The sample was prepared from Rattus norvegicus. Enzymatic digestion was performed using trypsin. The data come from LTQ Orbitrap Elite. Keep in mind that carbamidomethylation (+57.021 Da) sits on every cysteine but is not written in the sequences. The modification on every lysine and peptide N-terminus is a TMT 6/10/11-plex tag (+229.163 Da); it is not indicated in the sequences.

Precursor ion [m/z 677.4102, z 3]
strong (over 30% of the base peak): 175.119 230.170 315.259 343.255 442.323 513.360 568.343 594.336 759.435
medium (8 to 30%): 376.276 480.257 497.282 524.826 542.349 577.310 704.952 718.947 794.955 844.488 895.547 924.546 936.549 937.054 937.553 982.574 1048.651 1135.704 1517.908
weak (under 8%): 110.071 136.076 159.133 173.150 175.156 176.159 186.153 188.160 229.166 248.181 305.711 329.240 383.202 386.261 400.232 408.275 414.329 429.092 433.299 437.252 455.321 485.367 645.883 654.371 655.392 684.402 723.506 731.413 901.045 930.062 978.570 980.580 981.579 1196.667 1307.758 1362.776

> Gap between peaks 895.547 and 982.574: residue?
The residue matching the gap of 87.027 is serine (S), residue mass 87.032.

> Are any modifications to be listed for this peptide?
Negative.

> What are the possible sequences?
IVAPIGDSPKPPPQR, very high, 99%

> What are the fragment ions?
m/z 175.119: y1+
m/z 230.170: whole tag
m/z 315.259: a1+
m/z 343.255: b1+
m/z 383.202: y3-NH3+
m/z 400.232: y3+
m/z 414.329: a2+
m/z 442.323: b2+
m/z 455.321: PK internal
m/z 480.257: y4-NH3+
m/z 485.367: a3+
m/z 497.282: y4+
m/z 513.360: b3+
m/z 524.826: y7++
m/z 542.349: SPK internal
m/z 568.343: y8++
m/z 577.310: y5-NH3+
m/z 594.336: y5+
m/z 654.371: y10++
m/z 718.947: b10++
m/z 759.435: y12++
m/z 794.955: y13++
m/z 844.488: y14++
m/z 895.547: b7+
m/z 982.574: b8+
m/z 1048.651: y7+

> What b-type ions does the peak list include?
b1, b2, b3, b7, b8 and b10.

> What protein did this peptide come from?
6-phosphogluconolactonase (Pgls, P85971), residues 171 to 185; number of other genes with the same peptide: 1.